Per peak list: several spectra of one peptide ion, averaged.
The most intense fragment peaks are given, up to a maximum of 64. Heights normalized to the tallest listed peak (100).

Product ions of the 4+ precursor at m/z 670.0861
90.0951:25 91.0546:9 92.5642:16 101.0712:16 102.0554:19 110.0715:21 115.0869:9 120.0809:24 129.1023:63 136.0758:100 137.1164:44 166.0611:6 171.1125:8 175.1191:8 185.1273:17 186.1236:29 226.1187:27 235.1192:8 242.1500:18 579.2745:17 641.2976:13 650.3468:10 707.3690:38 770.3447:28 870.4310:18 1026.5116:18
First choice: KPDNWEIVGKPQSQEAYGCMLRK
Probability correct: 60%
Other candidates: another sequence or form, 40%
Labelled peaks: 101.0712 = imm Q, 102.0554 = imm E, 129.1023 = y1-H2O, 136.0758 = imm Y, 641.2976 = b5, 650.3468 = y5, 707.3690 = y6, 770.3447 = b6, 870.4310 = y7

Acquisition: Sample organism: Escherichia coli. Method used for fragmentation: HCD.